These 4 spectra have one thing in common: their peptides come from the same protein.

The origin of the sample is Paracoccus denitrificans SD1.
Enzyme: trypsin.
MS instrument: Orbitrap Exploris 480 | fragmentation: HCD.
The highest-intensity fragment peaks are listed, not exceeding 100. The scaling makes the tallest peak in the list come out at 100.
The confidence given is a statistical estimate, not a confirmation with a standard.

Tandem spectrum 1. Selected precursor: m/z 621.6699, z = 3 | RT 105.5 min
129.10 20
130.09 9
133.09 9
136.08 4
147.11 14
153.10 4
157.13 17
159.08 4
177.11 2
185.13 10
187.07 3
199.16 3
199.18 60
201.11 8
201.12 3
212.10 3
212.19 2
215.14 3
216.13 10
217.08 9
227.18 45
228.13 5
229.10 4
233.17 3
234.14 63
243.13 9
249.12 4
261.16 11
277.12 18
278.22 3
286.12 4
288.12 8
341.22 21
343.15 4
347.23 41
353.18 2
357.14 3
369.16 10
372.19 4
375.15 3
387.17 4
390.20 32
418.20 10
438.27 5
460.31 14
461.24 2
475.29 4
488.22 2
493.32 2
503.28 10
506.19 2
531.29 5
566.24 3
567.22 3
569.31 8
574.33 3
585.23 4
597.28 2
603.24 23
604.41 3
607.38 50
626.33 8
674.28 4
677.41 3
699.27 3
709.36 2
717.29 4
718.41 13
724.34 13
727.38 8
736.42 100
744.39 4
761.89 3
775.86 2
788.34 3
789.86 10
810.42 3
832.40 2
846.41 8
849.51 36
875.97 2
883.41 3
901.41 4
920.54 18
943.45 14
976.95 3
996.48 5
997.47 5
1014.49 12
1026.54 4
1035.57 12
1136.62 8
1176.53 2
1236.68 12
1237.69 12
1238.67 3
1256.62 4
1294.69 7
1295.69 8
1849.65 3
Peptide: ILNPMGTTDAIEFLISK
Confidence in the match: firm
Other possibilities: nothing close
Fragment annotation:
129.10,y_1-18
130.09,y_1-17
147.11,y_1
157.13,internal-AI-28
159.08,internal-GT
185.13,internal-AI
187.07,internal-DA
199.18,a_2
201.11,internal-PM-28
201.12,internal-IS
212.10,internal-NP
215.14,internal-IE-28
216.13,y_2-18
217.08,internal-TD
227.18,b_2
228.13,internal-LN
229.10,internal-PM
233.17,internal-FL-28
234.14,y_2
243.13,internal-IE
249.12,internal-EF-28
261.16,internal-FL
277.12,internal-EF
286.12,internal-PMG
288.12,internal-TDA
341.22,b_3
343.15,internal-NPM
347.23,y_3
372.19,internal-IEF-18
375.15,internal-GTTD
387.17,internal-PMGT
390.20,internal-IEF
438.27,b_4
460.31,y_4
461.24,internal-AIEF
488.22,internal-PMGTT
503.28,internal-IEFL
569.31,b_5
603.24,internal-PMGTTD
607.38,y_5
626.33,b_6
718.41,y_6-18
727.38,b_7
736.42,y_6
761.89,y_14(2+)
810.42,b_8-18
849.51,y_7
920.54,y_8
943.45,b_9
996.48,b_10-18
997.47,b_10-17
1014.49,b_10
1035.57,y_9
1136.62,y_10
1256.62,b_12
1294.69,y_12
1295.69,y_12 isotope

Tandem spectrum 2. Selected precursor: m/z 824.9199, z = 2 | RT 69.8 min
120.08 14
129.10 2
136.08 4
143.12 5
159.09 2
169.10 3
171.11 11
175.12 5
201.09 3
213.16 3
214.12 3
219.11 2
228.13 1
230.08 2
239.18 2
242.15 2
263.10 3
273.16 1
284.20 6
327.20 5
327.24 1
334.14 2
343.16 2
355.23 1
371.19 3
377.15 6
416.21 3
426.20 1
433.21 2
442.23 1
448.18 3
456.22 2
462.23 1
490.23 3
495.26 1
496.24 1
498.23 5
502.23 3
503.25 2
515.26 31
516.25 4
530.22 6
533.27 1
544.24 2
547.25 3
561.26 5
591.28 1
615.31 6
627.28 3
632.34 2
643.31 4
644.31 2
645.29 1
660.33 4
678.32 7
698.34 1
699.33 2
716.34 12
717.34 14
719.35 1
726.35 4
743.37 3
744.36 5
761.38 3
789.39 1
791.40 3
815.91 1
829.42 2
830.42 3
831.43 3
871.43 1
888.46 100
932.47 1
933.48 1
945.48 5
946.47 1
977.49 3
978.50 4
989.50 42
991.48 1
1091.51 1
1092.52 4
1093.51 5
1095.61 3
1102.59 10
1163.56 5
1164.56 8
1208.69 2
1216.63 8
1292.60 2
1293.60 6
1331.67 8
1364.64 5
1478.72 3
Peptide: VAFDNLTPLYPNER
Confidence in the match: firm
Other possibilities: nothing close
Fragment annotation:
120.08,imm F
136.08,imm Y
143.12,a_2
171.11,b_2
175.12,y_1
219.11,internal-AF
228.13,internal-NL
230.08,internal-DN
263.10,internal-FD
334.14,internal-AFD
343.16,internal-DNL
377.15,internal-FDN
433.21,b_4
448.18,internal-AFDN
490.23,internal-FDNL
495.26,y_8(2+)
498.23,y_4-17
515.26,y_4
530.22,b_5-17
547.25,b_5
632.34,a_6
643.31,b_6-17
660.33,b_6
678.32,y_5
743.37,b_7-18
744.36,b_7-17
761.38,b_7
791.40,y_6
815.91,parent-18(2+)
871.43,y_7-17
888.46,y_7
989.50,y_8
1102.59,y_9
1216.63,y_10
1331.67,y_11
1478.72,y_12
Probable second peptide in the scan: LGLAEADFLPYGHDK [z=2] - b_3 284.20, b_4 355.23, y_4 456.22, y_6 716.34, y_7 829.42

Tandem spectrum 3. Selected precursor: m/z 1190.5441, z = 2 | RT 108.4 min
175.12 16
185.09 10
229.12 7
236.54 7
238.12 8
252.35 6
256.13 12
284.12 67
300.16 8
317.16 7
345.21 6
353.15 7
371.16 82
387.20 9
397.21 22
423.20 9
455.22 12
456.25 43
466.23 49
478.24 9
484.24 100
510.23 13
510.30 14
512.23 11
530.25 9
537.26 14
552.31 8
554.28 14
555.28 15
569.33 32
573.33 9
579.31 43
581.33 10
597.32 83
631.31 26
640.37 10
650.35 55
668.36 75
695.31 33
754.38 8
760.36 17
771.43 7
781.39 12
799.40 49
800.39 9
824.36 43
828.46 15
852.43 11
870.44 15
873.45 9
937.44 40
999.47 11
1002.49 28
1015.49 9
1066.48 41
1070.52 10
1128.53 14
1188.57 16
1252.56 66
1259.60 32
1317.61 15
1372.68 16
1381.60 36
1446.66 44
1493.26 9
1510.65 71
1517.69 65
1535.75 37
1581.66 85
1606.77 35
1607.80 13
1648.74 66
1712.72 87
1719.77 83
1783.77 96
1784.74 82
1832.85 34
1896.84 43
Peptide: SPADLLAMAEEWEIENASTM(ox)R
Confidence in the match: firm
Other possibilities: nothing close
Fragment annotation:
175.12,y_1
185.09,b_2
229.12,internal-DL
238.12,b_3-18
256.13,b_3
284.12,internal-PAD
300.16,internal-ADL
353.15,b_4-18
371.16,b_4
387.20,internal-LAMA
423.20,y_3
456.25,a_5
466.23,b_5-18
484.24,b_5
510.23,y_4
569.33,a_6
579.31,b_6-18
581.33,internal-PADLLA
597.32,b_6
631.31,y_6-64
640.37,a_7
650.35,b_7-18
668.36,b_7
695.31,y_6
760.36,y_7-64
781.39,b_8-18
799.40,b_8
824.36,y_7
852.43,b_9-18
870.44,b_9
937.44,y_8
999.47,b_10
1066.48,y_9
1128.53,b_11
1188.57,y_10-64
1252.56,y_10
1317.61,y_11-64
1381.60,y_11
1510.65,y_12
1517.69,y_13-64
1712.72,y_14
1719.77,y_15-64
1783.77,y_15
1832.85,y_16-64
1896.84,y_16
Probable second peptide in the scan: MSLEEAIAYIDDDELVEVTPK [z=2] - y_3 345.21, y_5 573.33, y_11 1259.60, y_12 1372.68, y_13 1535.75, y_14 1606.77

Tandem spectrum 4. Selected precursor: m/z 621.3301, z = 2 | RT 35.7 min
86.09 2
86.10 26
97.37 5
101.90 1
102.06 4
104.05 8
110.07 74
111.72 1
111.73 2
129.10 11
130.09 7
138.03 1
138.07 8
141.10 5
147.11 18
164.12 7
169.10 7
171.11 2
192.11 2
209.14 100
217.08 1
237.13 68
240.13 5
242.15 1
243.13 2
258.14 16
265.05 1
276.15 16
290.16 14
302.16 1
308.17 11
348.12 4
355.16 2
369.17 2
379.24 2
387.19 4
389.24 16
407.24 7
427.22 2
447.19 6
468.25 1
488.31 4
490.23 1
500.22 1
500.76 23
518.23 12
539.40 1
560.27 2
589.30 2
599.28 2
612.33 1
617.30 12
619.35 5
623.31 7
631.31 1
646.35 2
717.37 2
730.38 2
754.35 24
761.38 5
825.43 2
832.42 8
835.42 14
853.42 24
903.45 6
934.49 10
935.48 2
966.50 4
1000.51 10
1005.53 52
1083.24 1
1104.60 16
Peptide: HVAVSEMVIEK
Confidence in the match: firm
Other possibilities: nothing close
Fragment annotation:
86.10,imm L/I
102.06,imm E
104.05,imm M
110.07,imm H
129.10,y_1-18
130.09,y_1-17
147.11,y_1
171.11,internal-VA
209.14,a_2
217.08,internal-SE
237.13,b_2
243.13,internal-IE
258.14,y_2-18
276.15,y_2
290.16,b_3-18
308.17,b_3
348.12,internal-SEM
379.24,a_4
387.19,internal-AVSE
389.24,y_3
407.24,b_4
427.22,b_8(2+)
447.19,internal-VSEM
488.31,y_4
612.33,parent-18(2+)
619.35,y_5
623.31,b_6
730.38,y_6-18
754.35,b_7
825.43,a_8
835.42,y_7
853.42,b_8
934.49,y_8
966.50,b_9
1005.53,y_9
1104.60,y_10
Probable second peptide in the scan: AGLPAADGETLAR [z=2] - b_3 242.15, y_6 646.35, y_7 761.38, y_9 903.45, y_10 1000.51

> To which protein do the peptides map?
Transcription termination factor Rho (rho, A1AXX5).

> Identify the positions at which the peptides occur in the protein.
SPADLLAMAEEWEIENASTMR (26-46), VAFDNLTPLYPNER (147-160), HVAVSEMVIEK (255-265), ILNPMGTTDAIEFLISK (402-418).

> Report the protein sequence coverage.
63 of 434 amino acid residues (15%).